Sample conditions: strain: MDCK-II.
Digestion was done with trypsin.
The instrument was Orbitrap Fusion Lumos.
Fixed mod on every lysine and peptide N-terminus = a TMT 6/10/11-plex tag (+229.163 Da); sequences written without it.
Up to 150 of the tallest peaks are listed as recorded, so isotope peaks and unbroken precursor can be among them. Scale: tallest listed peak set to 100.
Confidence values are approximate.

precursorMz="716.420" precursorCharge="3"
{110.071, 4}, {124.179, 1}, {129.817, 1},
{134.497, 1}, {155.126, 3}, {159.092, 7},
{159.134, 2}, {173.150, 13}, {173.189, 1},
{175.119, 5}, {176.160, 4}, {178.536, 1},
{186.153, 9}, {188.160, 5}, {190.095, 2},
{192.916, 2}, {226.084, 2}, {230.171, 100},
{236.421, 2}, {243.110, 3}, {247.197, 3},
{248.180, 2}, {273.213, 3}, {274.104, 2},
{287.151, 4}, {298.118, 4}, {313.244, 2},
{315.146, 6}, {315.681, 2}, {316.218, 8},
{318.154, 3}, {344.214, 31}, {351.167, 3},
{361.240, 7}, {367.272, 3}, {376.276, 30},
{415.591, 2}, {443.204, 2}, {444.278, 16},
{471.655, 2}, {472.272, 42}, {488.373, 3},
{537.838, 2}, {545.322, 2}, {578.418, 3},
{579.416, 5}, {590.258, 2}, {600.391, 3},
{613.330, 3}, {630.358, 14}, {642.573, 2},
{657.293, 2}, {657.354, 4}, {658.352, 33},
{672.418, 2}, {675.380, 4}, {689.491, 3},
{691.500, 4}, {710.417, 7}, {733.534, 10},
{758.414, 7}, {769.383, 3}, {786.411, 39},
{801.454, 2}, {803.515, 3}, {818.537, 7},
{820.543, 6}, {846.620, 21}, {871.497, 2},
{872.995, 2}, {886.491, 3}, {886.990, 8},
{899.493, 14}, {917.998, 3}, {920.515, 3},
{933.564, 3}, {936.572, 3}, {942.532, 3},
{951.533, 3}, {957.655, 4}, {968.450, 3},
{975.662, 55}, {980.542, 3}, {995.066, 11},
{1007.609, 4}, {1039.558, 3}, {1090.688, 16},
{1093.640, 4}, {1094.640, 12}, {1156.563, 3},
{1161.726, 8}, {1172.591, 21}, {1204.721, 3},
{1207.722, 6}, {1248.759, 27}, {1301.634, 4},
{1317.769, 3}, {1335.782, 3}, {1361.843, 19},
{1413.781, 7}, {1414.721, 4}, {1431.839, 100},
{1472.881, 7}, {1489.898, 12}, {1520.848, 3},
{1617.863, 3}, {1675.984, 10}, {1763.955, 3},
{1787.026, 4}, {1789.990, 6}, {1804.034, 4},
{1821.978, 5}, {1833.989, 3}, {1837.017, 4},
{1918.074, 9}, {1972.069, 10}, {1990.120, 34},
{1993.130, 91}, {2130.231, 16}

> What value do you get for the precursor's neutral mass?
2146.238 Da = 3 × (m/z − 1.00728).

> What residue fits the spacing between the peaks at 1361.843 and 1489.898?
Gap: 128.055 | Match: glutamine (Q) | Residue mass: 128.059

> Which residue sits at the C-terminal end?
It is lysine (K).

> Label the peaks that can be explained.
376.276 is y_1; 733.534 is y_2; 367.272 is y_2++; 846.620 is y_3; 975.662 is y_4; 1090.688 is y_5; 1161.726 is y_6; 1248.759 is y_7; 1361.843 is y_8; 1489.898 is y_9; 1675.984 is y_10; 1804.034 is y_11; 344.214 is b_1; 472.272 is b_2; 658.352 is b_3; 786.411 is b_4; 899.493 is b_5; 1172.591 is b_8; 1301.634 is b_9; 1414.721 is b_10; 886.491 is b_11++; 957.655 is y_4-H2O; 672.418 is y_8-H2O++; 1472.881 is y_9-NH3; 1787.026 is y_11-NH3; 769.383 is b_4-NH3; 1039.558 is b_7-H2O; 316.218 is a_1; 444.278 is a_2; 630.358 is a_3; 758.414 is a_4; 871.497 is a_5; 710.417 is precursor-H2O+++; 274.104 is int SAD; 287.151 is int QW-CO; 315.146 is int QW; 443.204 is int QWQ; 600.391 is int ELK; 159.092 is immonium W; 230.171 is intact tag

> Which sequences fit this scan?
NQWQLSADELKK - 99%

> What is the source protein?
2',3'-cyclic-nucleotide 3'-phosphodiesterase (A0A8C0P7S6), residues 164 to 175 (shared; other genes: 2).

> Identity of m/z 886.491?
The ion at m/z 886.491 is b_11++, corresponding to the first 11 residues (NQWQLSADELK), charge 2+.

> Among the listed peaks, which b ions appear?
b1, b2, b3, b4, b5, b8, b9, b10 and b11.

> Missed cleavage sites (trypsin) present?
The enzyme failed to cut after K11, giving a count of 1.